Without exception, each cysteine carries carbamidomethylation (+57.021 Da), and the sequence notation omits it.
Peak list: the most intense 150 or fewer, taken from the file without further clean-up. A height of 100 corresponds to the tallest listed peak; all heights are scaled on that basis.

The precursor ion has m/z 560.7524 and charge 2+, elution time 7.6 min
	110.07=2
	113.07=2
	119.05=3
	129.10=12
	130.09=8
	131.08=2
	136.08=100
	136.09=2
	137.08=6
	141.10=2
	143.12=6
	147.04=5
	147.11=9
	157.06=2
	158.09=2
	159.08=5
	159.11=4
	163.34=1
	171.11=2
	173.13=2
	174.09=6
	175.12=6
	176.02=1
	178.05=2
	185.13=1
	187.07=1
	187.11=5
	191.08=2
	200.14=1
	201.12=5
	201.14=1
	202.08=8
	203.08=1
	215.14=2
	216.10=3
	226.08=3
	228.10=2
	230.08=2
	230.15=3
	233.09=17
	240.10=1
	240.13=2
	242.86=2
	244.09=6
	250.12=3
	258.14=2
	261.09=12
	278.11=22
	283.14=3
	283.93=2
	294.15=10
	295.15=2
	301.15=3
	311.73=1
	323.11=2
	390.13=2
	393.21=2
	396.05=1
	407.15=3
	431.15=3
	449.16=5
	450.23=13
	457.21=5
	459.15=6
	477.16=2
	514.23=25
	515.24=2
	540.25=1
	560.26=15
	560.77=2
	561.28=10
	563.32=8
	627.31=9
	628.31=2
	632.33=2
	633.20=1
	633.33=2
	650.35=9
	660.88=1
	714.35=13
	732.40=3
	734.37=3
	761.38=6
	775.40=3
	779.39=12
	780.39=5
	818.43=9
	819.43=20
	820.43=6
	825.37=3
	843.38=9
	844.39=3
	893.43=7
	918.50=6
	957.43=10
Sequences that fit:
- YNESIGYM[+15.9949]K, 0.99
Intensity explained: 62%
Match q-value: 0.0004
Species: Dictyostelium discoideum
Precursor neutral mass: 1119.490 Da
Order not fixed by the main ion series: none
Interpreted peaks: 129.10 = y1-H2O+, 130.09 = y1-NH3+, 136.08 = Y immonium, 137.08 = Y immonium isotope, 143.12 = int(IG-CO), 147.11 = y1+, 171.11 = int(IG), 173.13 = int(SI-CO), 201.12 = int(SI), 216.10 = int(NE-CO), 226.08 = int(NE-H2O), 230.15 = y2-CH4SO+, 240.13 = int(SIG-H2O), 244.09 = int(NE), 250.12 = a2+, 258.14 = int(SIG), 261.09 = b2-NH3+, 278.11 = b2+, 294.15 = y2+, 295.15 = y2+ isotope, 390.13 = b3-NH3+, 393.21 = y3-CH4SO+, 407.15 = b3+, 450.23 = y4-CH4SO+, 457.21 = y3+, 477.16 = b4-NH3+, 514.23 = y4+, 515.24 = y4+ isotope, 563.32 = y5-CH4SO+, 627.31 = y5+, 628.31 = y5+ isotope, 650.35 = y6-CH4SO+, 714.35 = y6+, 779.39 = y7-CH4SO+, 780.39 = y7-CH4SO+ isotope, 825.37 = y7-H2O+, 843.38 = y7+, 844.39 = y7+ isotope, 957.43 = y8+

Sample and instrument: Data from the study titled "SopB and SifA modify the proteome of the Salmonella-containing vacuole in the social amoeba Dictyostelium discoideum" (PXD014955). Species listed for the study: Dictyostelium discoideum and Salmonella enterica subsp. enterica serovar Typhimurium str. 14028S. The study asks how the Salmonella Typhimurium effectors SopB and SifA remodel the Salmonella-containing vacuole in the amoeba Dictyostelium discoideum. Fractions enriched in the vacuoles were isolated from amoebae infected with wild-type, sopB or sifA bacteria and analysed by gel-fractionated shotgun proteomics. Sample details: fraction: gel slice 3. Enzyme used for proteolysis: trypsin. Run on Q Exactive, fragmented with HCD.